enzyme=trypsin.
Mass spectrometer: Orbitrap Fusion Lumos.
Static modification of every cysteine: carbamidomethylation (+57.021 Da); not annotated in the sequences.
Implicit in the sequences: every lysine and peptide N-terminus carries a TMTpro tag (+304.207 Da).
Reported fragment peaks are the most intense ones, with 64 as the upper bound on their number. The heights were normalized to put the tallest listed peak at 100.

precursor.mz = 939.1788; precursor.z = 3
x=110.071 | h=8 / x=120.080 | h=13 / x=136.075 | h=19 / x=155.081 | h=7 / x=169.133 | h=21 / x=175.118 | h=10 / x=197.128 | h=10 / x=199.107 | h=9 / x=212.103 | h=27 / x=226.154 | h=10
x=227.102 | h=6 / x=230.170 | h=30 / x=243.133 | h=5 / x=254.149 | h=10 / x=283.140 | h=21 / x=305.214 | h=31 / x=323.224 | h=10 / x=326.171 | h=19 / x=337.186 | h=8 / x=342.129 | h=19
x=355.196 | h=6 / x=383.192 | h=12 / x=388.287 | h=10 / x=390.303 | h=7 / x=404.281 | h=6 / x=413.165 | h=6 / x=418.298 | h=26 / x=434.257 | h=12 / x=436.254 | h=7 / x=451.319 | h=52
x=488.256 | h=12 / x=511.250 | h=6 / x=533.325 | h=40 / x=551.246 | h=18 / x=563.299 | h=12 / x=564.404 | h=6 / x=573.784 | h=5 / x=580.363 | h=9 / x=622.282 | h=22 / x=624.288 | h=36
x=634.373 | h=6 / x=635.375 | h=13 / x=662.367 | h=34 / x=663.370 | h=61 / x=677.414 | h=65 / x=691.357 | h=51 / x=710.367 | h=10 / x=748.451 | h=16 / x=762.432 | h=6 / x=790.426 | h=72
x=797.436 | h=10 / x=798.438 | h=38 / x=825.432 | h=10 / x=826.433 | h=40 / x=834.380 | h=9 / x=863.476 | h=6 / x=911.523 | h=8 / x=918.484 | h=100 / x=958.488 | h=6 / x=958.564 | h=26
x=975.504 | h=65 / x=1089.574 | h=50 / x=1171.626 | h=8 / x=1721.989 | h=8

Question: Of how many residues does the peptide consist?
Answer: Peptide length = 20 residues.

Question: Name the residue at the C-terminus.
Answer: Lysine (K)

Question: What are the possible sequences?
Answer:
1. EEQVQGPVELLSIPEDAPEK [0.99]

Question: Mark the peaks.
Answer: int. GP (155.08), int. PV-CO (169.13), int. PV (197.13), int. PE-CO (199.11), int. PE (227.10), int. EL (243.13), int. GPV (254.15), int. QGP (283.14), tag ion (305.21), int. PVE (326.17), int. PED (342.13), int. GPVE (383.19), int. PEDA (413.17), b1 (434.26), y1 (451.32), y6-NH3++ (488.26), b2 (563.30), y2 (580.36), y3 (677.41), b3 (691.36), y4 (748.45), a4 (762.43), b4 (790.43), y5 (863.48), b5 (918.48), b6 (975.50), y7 (1089.57), b8 (1171.63)